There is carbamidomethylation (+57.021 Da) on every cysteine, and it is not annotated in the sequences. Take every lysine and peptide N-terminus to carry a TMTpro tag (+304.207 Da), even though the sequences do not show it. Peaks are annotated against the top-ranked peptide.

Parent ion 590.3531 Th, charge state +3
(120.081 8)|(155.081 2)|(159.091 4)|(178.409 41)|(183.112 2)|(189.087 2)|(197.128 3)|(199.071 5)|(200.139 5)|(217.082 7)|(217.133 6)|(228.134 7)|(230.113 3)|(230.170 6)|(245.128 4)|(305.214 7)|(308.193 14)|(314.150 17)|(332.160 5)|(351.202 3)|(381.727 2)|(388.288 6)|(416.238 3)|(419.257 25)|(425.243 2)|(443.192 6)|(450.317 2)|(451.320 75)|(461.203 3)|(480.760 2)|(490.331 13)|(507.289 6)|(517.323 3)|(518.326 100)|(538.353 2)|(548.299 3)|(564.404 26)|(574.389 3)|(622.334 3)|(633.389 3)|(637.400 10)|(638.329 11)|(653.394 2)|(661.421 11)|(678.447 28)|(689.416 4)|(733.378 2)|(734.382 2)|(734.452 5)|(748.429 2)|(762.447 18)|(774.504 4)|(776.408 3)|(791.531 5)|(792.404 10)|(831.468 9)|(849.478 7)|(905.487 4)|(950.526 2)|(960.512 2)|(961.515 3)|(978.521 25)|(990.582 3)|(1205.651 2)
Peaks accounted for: y1 (451.320); y2 (564.404); y3 (678.447); y4 (791.531); b1 (419.257); b2 (518.326); b4 (762.447); b5 (849.478); b6 (978.521); b8 (1205.651); y3-NH3 (661.421); y4-NH3 (774.504); y6-NH3 (990.582); b5-H2O (831.468); b6-H2O (960.512); a2 (490.331); a4 (734.452); a6 (950.526); internal SE-CO (189.087); internal VP (197.128); internal SE-H2O (199.071); internal LN-CO (200.139); internal SE (217.082); internal PF-CO (217.133); internal LN (228.134); internal PF (245.128); internal PFS-H2O (314.150); internal PFS (332.160); internal PFSE (461.203); immonium F (120.081); tag ion (305.214); b6-H2O iso1 (961.515)
Leading candidate: NVPFSELNLK (near certain)
Elemental formula: C69[13C]14H135N15[15N]4O22
Monoisotopic mass: 1768.0380 Da
Mass error: -0.3 ppm
Source protein: Zinc finger protein 638 (ZNF638, Q14966)
Taxon: Homo sapiens

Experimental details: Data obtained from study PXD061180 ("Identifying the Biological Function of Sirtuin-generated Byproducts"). Species: Homo sapiens. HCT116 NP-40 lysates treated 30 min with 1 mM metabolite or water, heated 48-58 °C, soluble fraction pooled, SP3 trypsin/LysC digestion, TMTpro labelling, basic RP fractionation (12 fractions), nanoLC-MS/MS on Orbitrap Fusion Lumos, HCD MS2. Conditions of this sample: strain: HCT116; material: cell lysate; extract: soluble fraction after 48-58 °C heat gradient; multiplexed treatments: water control, O-acetyl-ADP-ribose, ADP-ribose, nicotinamide, NAD, AMP (1 mM each). Digestion: trypsin. Which instrument and fragmentation? Orbitrap Fusion Lumos and HCD.